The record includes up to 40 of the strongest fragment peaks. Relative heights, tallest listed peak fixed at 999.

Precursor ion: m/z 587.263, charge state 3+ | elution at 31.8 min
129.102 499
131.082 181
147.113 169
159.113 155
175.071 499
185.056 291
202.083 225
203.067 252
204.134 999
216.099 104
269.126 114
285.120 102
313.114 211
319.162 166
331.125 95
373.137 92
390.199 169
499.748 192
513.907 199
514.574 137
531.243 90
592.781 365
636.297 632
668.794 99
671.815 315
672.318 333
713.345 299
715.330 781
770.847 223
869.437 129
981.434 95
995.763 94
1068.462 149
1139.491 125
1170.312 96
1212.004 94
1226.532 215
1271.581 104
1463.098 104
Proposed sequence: DSQSASGEERPPEADGK [99%]
PTMs: none; Monoisotopic mass: 1758.7656 Da; Matched intensity: 74%; Source protein: Protein PRRC2A (PRRC2A, P48634); Organism: Homo sapiens
Fragment matches:
mz,ion
129.102,y(1)-H2O
147.113,y(1)
175.071,a(2)
185.056,b(2)-H2O
203.067,b(2)
204.134,y(2)
216.099,int(SQ)
313.114,b(3)-H2O
319.162,y(3)
331.125,b(3)
373.137,int(EADG)
390.199,y(4)
499.748,y(9) 2+
592.781,y(11) 2+
636.297,y(12) 2+
671.815,y(13) 2+
672.318,y(13) 2+ isotope
713.345,y(7)
715.330,y(14) 2+
770.847,y(15)-NH3 2+
1271.581,y(12)

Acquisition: Sampled organism(s): Homo sapiens. The sample: strain: MDA-MB-231; material: cell lysate; extract: RNA pull-down with biotinylated antisense probe, on-bead tryptic digest. Digest: trypsin. Data were collected with HCD fragmentation on Orbitrap Exploris 480.